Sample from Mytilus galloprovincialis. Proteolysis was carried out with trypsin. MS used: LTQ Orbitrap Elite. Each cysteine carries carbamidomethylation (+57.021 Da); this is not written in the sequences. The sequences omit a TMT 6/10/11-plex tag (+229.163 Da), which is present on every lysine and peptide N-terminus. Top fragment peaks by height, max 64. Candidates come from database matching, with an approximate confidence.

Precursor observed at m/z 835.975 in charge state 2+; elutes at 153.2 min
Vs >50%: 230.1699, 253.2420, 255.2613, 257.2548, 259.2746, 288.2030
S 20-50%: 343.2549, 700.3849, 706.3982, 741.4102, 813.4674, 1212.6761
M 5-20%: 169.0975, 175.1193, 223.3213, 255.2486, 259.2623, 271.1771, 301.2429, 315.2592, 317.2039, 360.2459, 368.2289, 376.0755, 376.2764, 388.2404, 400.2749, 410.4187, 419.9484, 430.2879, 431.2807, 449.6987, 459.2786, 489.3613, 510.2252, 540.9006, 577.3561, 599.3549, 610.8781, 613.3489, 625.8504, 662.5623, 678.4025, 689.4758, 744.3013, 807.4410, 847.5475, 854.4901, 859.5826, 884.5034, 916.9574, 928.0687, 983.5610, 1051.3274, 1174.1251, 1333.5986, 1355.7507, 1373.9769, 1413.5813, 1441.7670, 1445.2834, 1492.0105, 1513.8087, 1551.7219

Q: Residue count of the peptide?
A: 15 residues.

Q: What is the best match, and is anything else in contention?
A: SAAPGAGLFAPVDLR - 0.99

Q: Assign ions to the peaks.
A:
  175.1193 y1
  230.1699 cleaved tag
  271.1771 y2-NH3
  288.2030 y2
  317.2039 b1
  360.2459 a2
  388.2404 b2
  431.2807 a3
  459.2786 b3
  599.3549 y5
  613.3489 b5
  741.4102 b7
  854.4901 b8
  983.5610 b9-H2O
  1212.6761 y12

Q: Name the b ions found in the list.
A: b1, b2, b3, b5, b7 and b8.

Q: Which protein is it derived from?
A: Calponin-homology (CH) domain-containing protein (MGAL_10B092334B, A0A8B6CEG0), residues 1891 to 1905.